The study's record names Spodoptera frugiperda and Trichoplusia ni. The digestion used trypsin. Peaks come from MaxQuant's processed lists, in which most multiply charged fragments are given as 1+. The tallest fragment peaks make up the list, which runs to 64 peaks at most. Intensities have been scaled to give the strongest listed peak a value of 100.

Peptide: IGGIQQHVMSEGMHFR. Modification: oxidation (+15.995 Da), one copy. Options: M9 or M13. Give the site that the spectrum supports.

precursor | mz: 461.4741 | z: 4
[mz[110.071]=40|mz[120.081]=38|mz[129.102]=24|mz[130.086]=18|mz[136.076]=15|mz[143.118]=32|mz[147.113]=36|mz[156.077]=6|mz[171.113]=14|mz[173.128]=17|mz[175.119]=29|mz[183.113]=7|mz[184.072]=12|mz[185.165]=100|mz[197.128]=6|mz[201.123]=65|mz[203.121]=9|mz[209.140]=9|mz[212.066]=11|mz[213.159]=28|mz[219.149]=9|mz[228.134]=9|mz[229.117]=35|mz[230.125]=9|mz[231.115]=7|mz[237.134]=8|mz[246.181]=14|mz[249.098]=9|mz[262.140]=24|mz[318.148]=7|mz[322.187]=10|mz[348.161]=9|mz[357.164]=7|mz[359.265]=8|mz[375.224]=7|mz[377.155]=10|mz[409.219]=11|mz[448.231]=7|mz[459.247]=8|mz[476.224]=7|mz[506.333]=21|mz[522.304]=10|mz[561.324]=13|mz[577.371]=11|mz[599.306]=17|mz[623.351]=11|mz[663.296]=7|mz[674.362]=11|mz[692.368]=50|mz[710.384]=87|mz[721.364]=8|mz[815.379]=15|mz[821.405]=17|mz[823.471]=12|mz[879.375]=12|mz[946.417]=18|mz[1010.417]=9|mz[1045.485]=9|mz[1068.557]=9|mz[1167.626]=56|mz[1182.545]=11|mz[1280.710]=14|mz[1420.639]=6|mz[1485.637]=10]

ion(s): y5+ at 663.296 and y7+ at 879.375 | fits: M13 | does not fit: M9. The location is M13: IGGIQQHVMSEGM[Oxidation]HFR.

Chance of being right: 98%
Matched peaks: 110.071 (imm H), 120.081 (imm F), 143.118 (a2+), 175.119 (y1+), 946.417 (y8-CH4SO+), 599.306 (y5-CH4SO+), 815.379 (y7-CH4SO+), 171.113 (b2+), 879.375 (y7+), 1182.545 (y10-CH4SO+), 1485.637 (y12-NH3+), 322.187 (y2+), 228.134 (b3+), 230.125 (y3++), 1045.485 (y9-CH4SO+), 1010.417 (y8+), 459.247 (y3+), 663.296 (y5+)